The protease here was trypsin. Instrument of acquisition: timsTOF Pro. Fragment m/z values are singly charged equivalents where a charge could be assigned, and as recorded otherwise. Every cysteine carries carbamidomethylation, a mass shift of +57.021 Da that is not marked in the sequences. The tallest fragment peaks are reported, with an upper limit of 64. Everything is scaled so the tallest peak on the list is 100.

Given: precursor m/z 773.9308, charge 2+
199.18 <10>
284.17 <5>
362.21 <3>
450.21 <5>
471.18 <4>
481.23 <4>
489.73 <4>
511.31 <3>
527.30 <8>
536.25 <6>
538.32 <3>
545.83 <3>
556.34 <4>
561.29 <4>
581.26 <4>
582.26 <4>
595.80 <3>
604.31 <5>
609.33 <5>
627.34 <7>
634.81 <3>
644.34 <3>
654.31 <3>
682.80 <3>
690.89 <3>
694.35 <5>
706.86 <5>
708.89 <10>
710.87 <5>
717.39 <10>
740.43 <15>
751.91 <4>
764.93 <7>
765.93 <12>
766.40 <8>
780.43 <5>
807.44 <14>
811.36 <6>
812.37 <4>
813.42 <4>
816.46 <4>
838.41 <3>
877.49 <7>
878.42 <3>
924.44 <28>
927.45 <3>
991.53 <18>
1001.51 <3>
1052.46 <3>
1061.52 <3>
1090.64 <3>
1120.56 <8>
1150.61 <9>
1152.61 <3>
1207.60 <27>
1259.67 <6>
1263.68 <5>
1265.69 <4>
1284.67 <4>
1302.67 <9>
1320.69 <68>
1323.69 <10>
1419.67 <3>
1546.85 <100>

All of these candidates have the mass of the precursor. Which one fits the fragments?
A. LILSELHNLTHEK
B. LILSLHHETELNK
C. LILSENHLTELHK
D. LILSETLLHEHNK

C; LILSENHLTELHK. Matched b and y fragment ions: 8 for A, 5 for B, 14 for C and 7 for D.

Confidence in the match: 99%
Fragment ions: 284.17 (y2), 627.34 (y5), 740.43 (y6), 877.49 (y7), 991.53 (y8), 1120.56 (y9), 1207.60 (y10), 604.31 (y10++), 1320.69 (y11), 717.39 (y12++), 556.34 (b5), 807.44 (b7), 1150.61 (b10), 1263.68 (b11), 609.33 (y5-H2O), 595.80 (y10-NH3++), 1302.67 (y11-H2O), 708.89 (y12-NH3++), 538.32 (b5-H2O), 199.18 (a2), 764.93 (prec-H2O++), 1546.85 (prec)